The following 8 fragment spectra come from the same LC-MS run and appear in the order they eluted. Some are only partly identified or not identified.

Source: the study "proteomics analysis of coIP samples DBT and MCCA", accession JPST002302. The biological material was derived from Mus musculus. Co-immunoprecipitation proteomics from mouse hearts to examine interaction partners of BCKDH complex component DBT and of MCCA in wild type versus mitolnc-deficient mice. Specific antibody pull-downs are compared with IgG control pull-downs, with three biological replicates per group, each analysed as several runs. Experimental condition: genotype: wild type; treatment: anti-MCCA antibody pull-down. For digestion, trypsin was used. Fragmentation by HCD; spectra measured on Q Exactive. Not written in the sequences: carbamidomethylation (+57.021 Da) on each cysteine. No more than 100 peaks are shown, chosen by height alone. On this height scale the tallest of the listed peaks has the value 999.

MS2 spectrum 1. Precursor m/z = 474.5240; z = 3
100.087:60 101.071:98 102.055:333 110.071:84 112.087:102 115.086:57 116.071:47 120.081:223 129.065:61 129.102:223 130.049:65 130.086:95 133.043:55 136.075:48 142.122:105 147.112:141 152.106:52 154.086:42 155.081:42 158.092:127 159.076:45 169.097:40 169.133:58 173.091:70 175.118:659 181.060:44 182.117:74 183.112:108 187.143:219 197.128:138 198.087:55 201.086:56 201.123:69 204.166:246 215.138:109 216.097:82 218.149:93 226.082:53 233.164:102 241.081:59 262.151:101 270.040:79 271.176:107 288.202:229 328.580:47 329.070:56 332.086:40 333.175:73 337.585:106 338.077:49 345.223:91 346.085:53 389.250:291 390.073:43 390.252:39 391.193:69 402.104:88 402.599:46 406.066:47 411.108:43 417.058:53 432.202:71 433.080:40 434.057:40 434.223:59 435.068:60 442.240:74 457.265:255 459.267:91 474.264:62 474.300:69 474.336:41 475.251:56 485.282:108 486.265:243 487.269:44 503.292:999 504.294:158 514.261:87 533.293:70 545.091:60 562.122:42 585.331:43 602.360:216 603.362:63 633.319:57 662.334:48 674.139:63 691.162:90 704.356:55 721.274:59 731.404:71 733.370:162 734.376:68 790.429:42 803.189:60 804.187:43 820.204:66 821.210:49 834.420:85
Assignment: QNHEEEVNTLR with an iron(III) ion in place of three protons (+52.911 Da); the site is not settled (high, 90%)
Precursor neutral mass: 1420.550 Da
What each peak is: 101.071 a1, 102.055 immonium E, 110.071 immonium H, 112.087 immonium R-NH3, 158.092 y1-NH3, 175.118 y1, 226.082 b2-NH3, 271.176 y2-NH3, 288.202 y2, 346.085 b5²⁺, 389.250 y3, 390.252 y3+i, 485.282 y4-H2O, 486.265 y4-NH3, 487.269 y4-NH3+i, 503.292 y4, 504.294 y4+i, 545.091 b4-NH3, 562.122 b4, 585.331 y5-NH3, 602.360 y5, 603.362 y5+i, 674.139 b5-NH3, 691.162 b5, 731.404 y6, 820.204 b6, 821.210 b6+i

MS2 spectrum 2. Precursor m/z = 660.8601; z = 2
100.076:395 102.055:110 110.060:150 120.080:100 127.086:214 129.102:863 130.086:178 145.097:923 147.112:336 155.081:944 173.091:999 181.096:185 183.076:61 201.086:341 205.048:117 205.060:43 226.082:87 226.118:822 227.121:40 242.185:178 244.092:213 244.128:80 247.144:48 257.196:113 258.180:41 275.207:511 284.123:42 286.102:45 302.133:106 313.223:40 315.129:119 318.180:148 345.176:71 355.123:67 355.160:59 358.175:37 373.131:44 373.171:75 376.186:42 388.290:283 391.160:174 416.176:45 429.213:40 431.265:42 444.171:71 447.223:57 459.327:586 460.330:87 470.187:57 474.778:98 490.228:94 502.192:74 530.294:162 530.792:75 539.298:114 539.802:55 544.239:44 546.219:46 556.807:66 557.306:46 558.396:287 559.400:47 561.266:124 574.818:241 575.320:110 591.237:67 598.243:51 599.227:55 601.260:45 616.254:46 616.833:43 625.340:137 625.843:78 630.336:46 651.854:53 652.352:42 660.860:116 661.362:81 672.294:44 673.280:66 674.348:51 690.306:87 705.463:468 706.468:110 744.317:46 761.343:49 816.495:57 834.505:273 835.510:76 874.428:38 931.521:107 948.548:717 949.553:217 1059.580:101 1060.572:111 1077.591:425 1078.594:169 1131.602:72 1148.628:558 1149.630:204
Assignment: unassigned
Precursor neutral mass: 1319.706 Da

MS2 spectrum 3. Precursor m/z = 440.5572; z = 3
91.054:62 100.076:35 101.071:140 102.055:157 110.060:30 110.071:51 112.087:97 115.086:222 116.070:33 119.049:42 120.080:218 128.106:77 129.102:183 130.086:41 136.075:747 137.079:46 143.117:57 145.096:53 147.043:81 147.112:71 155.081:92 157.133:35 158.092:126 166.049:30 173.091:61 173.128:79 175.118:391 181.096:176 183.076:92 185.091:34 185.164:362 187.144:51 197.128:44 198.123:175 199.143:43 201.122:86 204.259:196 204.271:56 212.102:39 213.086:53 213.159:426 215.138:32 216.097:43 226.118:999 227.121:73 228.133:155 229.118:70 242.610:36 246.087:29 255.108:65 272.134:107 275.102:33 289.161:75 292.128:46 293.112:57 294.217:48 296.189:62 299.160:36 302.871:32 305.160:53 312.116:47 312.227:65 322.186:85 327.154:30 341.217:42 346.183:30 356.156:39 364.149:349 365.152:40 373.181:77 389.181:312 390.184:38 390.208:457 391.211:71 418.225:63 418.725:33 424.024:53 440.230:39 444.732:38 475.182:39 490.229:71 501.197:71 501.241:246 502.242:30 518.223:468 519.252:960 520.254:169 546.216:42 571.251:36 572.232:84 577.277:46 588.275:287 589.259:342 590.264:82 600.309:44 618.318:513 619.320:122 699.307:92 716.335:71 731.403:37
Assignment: (+26)-AQYEALVETNR (high, 90%)
Precursor neutral mass: 1318.650 Da
What each peak is: 101.071 immonium Q, 102.055 immonium E, 112.087 immonium R-NH3, 136.075 immonium Y, 137.079 immonium Y+i, 158.092 y1-NH3, 175.118 y1, 185.164 internal LV-CO, 198.123 a2, 201.122 internal VE-CO, 213.159 internal LV, 216.097 internal TN, 226.118 b2, 227.121 b2+i, 229.118 internal VE, 272.134 y2-NH3, 275.102 internal YE-H2O, 289.161 y2, 292.128 internal QY, 293.112 internal YE, 364.149 internal YEA, 365.152 internal YEA+i, 373.181 y3-NH3, 389.181 b3, 390.184 b3+i, 390.208 y3, 391.211 y3+i, 490.229 a4, 501.197 b4-NH3, 501.241 y4-H2O, 502.242 y4-H2O+i, 518.223 b4, 519.252 y4, 520.254 y4+i, 571.251 b5-H2O, 572.232 b5-NH3, 589.259 b5, 590.264 b5+i, 600.309 y5-H2O, 618.318 y5, 619.320 y5+i, 731.403 y6

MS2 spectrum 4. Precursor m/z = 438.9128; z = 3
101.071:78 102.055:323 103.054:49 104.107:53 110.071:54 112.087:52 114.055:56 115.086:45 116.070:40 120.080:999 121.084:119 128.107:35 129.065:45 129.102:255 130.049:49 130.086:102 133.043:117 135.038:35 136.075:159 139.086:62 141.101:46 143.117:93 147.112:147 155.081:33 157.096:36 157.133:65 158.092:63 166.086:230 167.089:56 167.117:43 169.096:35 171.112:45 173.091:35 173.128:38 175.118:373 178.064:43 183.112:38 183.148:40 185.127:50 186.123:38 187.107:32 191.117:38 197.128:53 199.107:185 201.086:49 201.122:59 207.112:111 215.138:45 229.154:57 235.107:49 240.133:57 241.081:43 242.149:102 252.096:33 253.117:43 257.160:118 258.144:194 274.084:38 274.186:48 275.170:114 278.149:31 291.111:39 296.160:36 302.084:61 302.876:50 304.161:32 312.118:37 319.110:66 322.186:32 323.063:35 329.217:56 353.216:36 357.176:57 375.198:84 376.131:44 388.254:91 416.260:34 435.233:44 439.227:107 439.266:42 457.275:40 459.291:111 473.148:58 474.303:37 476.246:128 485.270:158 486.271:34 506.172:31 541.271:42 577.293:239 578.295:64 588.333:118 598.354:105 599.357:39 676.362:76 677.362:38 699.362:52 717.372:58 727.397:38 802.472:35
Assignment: (fo)-SKLAGLEEALQK (low, 55%); SK(fo)LAGLEEALQK (very low, 15%)
The site of the modification is ambiguous.
Precursor neutral mass: 1313.717 Da
What each peak is for the first candidate: 101.071 immonium Q, 102.055 immonium E, 114.055 b2-NH3²⁺, 129.102 y1-H2O, 130.086 y1-NH3, 147.112 y1, 257.160 y2-H2O, 258.144 y2-NH3, 275.170 y2, 329.217 a3, 388.254 y3, 457.275 a5, 459.291 y4, 485.270 b5, 486.271 b5+i, 588.333 y5, 598.354 b6, 599.357 b6+i, 699.362 y6-H2O, 717.372 y6, 727.397 b7

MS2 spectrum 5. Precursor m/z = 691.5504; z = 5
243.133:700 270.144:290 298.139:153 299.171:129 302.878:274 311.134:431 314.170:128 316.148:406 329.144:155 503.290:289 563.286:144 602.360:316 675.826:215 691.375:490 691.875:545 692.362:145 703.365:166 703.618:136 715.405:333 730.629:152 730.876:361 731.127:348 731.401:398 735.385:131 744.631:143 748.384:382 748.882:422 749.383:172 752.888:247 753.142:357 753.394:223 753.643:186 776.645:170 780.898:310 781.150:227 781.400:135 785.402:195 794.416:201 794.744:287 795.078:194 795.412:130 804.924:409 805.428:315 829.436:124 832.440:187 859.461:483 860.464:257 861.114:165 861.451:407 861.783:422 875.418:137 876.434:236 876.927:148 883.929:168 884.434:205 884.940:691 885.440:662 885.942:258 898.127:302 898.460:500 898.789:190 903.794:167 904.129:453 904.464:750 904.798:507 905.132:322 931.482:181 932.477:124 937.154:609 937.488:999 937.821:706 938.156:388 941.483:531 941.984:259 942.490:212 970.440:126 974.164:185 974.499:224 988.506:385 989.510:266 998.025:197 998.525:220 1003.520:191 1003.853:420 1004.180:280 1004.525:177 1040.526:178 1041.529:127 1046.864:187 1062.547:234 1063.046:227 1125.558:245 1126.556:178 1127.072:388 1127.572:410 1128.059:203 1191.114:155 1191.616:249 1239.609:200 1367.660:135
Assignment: SDLEAQVESLKEELLCLKQNHEQEVNTLR selected as M+1 (high, 95%); SDLEAQ(deam)VESLKEELLCLKQNHEQEVNTLR (very low, 5%)
The 1 Da shift has two readings: isotope or deamidation.
Precursor neutral mass: 3452.716 Da (M+1 peak)
What each peak is for the first candidate: 243.133 internal LE, 298.139 b3-H2O, 299.171 internal AQV, 311.134 internal EAQ-H2O, 314.170 internal LEA, 316.148 b3, 329.144 internal EAQ, 503.290 y4, 563.286 y9²⁺, 602.360 y5, 675.826 y11-NH3²⁺, 731.401 y6, 748.384 y12²⁺, 748.882 y12²⁺+i, 749.383 y12²⁺+2i, 794.416 y19³⁺, 794.744 y19³⁺+i, 795.078 y19³⁺+2i, 795.412 y19³⁺+3i, 804.924 y13²⁺, 805.428 y13²⁺+i, 859.461 y7, 860.464 y7+i, 861.114 y21³⁺, 861.451 y21³⁺+i, 861.783 y21³⁺+2i, 876.434 y14-NH3²⁺, 884.940 y14²⁺, 885.440 y14²⁺+i, 885.942 y14²⁺+2i, 904.129 y22³⁺, 904.464 y22³⁺+i, 904.798 y22³⁺+2i, 905.132 y22³⁺+3i, 937.154 y23³⁺, 937.488 y23³⁺+i, 937.821 y23³⁺+2i, 938.156 y23³⁺+3i, 941.483 y15²⁺, 941.984 y15²⁺+i, 942.490 y15²⁺+2i, 988.506 y8, 989.510 y8+i, 998.025 y16²⁺, 998.525 y16²⁺+i, 1003.520 y25³⁺, 1003.853 y25³⁺+i, 1004.180 y25³⁺+2i, 1062.547 y17²⁺, 1063.046 y17²⁺+i, 1125.558 y9, 1126.556 y9+i, 1127.072 y18²⁺, 1127.572 y18²⁺+i, 1191.114 y19²⁺, 1191.616 y19²⁺+i, 1239.609 y10, 1367.660 y11

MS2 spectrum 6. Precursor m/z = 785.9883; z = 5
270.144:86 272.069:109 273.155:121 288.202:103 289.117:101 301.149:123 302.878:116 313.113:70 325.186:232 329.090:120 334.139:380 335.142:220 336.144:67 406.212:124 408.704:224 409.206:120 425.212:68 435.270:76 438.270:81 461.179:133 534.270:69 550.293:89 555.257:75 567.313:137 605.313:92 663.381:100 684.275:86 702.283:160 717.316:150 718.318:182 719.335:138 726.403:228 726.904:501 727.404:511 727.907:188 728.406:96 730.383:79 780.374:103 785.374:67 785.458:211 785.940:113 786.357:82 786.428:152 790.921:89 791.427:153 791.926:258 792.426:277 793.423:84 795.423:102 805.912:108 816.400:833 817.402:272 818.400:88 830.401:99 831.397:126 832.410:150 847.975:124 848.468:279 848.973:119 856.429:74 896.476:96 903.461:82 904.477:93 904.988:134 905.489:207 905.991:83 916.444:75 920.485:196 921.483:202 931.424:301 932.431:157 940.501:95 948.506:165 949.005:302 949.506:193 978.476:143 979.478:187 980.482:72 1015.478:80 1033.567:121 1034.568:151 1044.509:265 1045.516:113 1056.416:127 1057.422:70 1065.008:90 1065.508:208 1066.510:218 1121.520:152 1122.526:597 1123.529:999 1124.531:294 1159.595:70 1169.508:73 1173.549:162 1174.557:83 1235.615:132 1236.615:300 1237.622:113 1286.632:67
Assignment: SGGVCGPSPPCITTVSVNESLLTPLNLEIDPNAQCVK selected as M+2 (moderate, 75%); SGGVCGPSPPCITTVSVN(deam)ESLLTPLNLEIDPNAQCVK selected as M+1 (very low, 10%)
The 1 Da shift has two readings: isotope or deamidation.
Precursor neutral mass: 3924.905 Da (M+2 peak)
What each peak is for the first candidate: 273.155 a4, 301.149 b4, 325.186 internal PLN, 406.212 y3, 408.704 y7²⁺, 409.206 y7²⁺+i, 438.270 internal PLNL, 461.179 b5, 534.270 y4, 567.313 internal PLNLE, 605.313 y5, 684.275 b8-H2O, 702.283 b8, 719.335 y6, 805.912 y14²⁺, 816.400 y7, 817.402 y7+i, 818.400 y7+2i, 856.429 y15²⁺, 904.477 y16-NH3²⁺, 931.424 y8, 932.431 y8+i, 1044.509 y9, 1045.516 y9+i, 1056.416 b11, 1057.422 b11+i, 1169.508 b12, 1173.549 y10, 1174.557 y10+i, 1286.632 y11

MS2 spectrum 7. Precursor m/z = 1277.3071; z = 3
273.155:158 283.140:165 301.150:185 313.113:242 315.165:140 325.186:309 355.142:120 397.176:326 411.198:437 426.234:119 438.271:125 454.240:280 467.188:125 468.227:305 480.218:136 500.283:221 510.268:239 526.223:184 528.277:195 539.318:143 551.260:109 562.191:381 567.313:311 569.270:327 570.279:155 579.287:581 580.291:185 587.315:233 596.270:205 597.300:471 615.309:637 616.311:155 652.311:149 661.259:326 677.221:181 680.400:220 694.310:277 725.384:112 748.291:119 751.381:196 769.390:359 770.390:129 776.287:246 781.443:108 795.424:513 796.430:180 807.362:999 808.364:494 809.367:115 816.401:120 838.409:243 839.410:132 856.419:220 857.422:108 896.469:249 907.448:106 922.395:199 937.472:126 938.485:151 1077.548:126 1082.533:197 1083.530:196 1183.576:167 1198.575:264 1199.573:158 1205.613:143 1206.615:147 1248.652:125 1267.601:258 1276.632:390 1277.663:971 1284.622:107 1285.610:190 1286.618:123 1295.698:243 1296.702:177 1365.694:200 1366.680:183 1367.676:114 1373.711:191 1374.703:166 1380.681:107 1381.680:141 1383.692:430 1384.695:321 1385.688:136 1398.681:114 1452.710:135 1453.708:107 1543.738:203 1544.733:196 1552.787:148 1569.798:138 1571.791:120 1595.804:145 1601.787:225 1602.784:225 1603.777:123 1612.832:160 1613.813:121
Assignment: SGGVGGLSPSCITTVSVNESLLTPLN(deam)LEIDPNAQCVK selected as M+2 (very low, 30%); SGGVGGLSPSCITTVSVN(deam)ESLLTPLNLEIDPNAQCVK selected as M+2 (very low, 20%); SGGVGGLSPSCITTVSVNESLLTPLNLEIDPNAQCVK selected as M+3 (very low, 10%)
The 1 Da shift has two readings: isotope or deamidation.
Precursor neutral mass: 3828.899 Da (M+2 peak)
What each peak is for the first candidate: 273.155 a4, 283.140 b4-H2O, 301.150 b4, 500.283 a7, 510.268 b7-H2O, 528.277 b7, 587.315 a8, 597.300 b8-H2O, 615.309 b8, 616.311 b8+i, 816.401 y7, 1276.632 precursor³⁺

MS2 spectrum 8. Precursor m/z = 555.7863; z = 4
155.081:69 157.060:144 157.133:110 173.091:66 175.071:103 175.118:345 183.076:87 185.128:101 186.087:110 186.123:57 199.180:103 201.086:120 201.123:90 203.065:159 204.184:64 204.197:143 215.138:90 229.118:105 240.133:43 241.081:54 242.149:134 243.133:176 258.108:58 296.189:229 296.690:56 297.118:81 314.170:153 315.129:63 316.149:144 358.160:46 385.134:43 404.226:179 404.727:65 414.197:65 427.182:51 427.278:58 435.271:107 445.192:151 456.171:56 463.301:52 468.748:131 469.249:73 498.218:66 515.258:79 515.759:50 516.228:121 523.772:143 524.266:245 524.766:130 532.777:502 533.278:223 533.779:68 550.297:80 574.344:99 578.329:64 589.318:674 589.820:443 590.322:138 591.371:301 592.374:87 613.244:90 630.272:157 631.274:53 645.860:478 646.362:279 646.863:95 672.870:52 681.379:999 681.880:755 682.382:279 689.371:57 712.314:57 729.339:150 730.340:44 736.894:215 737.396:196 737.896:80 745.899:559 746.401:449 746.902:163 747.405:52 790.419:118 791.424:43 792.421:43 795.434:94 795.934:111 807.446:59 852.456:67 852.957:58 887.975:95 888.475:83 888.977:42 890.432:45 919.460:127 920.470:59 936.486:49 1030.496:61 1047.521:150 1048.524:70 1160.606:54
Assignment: SDLEANVEALIQETDFLRR selected as M+1 (very high, 99%)
Precursor neutral mass: 2219.116 Da (M+1 peak)
What each peak is: 157.133 internal AL-CO, 173.091 internal EA-CO, 175.071 a2, 175.118 y1, 183.076 internal EA-H2O, 185.128 internal AL, 186.087 internal AN, 201.086 internal EA, 201.123 internal DL-CO, 203.065 b2, 215.138 internal LE-CO, 229.118 internal DL, 242.149 internal IQ, 243.133 internal LE, 258.108 internal QE, 296.189 y4²⁺, 296.690 y4²⁺+i, 297.118 internal EAN-H2O, 314.170 internal LEA, 315.129 internal EAN, 316.149 b3, 358.160 internal DLE, 404.226 y6²⁺, 404.727 y6²⁺+i, 414.197 internal EANV, 427.182 b4-H2O, 427.278 y3-NH3, 445.192 b4, 468.748 y7²⁺, 469.249 y7²⁺+i, 498.218 b5-H2O, 516.228 b5, 523.772 y8-H2O²⁺, 524.266 y8-NH3²⁺, 524.766 y8-NH3²⁺+i, 532.777 y8²⁺, 533.278 y8²⁺+i, 533.779 y18⁴⁺, 574.344 y4-NH3, 589.318 y9²⁺, 589.820 y9²⁺+i, 590.322 y9²⁺+2i, 591.371 y4, 592.374 y4+i, 613.244 b6-NH3, 630.272 b6, 631.274 b6+i, 645.860 y10²⁺, 646.362 y10²⁺+i, 646.863 y10²⁺+2i, 672.870 y11-NH3²⁺, 681.379 y11²⁺, 681.880 y11²⁺+i, 682.382 y11²⁺+2i, 689.371 y5-NH3, 712.314 b7-NH3, 729.339 b7, 730.340 b7+i, 736.894 y12-H2O²⁺, 737.396 y12-H2O²⁺+i, 737.896 y12-H2O²⁺+2i, 745.899 y12²⁺, 746.401 y12²⁺+i, 746.902 y12²⁺+2i, 747.405 y12²⁺+3i, 790.419 y6-NH3, 791.424 y6-NH3+i, 792.421 y6-NH3+2i, 795.434 y13²⁺, 795.934 y13²⁺+i, 807.446 y6, 852.456 y14²⁺, 852.957 y14²⁺+i, 887.975 y15²⁺, 888.475 y15²⁺+i, 888.977 y15²⁺+2i, 919.460 y7-NH3, 920.470 y7-NH3+i, 936.486 y7, 1047.521 y8-NH3, 1048.524 y8-NH3+i, 1160.606 y9-NH3